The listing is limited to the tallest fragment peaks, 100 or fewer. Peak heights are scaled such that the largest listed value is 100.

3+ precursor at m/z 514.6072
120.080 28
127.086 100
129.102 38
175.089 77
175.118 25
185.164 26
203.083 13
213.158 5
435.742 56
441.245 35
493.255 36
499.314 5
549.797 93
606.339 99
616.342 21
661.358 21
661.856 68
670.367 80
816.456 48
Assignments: 175.118 y1 +R | 499.314 y4 +PAR | 435.742 y7^2 +ELE | 493.255 y8^2 +D | 549.797 y9^2 +I | 606.339 y10^2 +I | 670.367 y11^2 +Q | 203.083 b2 +AM | 661.358 y11-H2O^2 | 661.856 y11-NH3^2 | 175.089 a2
Plausible peptides: {"AMQIIDELEPARR": "almost certain, 99%"}
Modified residues: none
Elemental formula: C65H112N20O21S
Theoretical neutral mass: 1540.8032 Da
Explained intensity: 66%
Protein: aminodeoxychorismate synthase (pabB, Q88KG1)
Organism: Pseudomonas putida
Order not fixed by the main ion series: A1-M2, E7-E9, P10-R12

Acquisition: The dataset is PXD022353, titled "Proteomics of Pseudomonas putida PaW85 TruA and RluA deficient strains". Organism(s): Pseudomonas putida KT2440. Digestion was done with trypsin. Recorded on LTQ Orbitrap XL.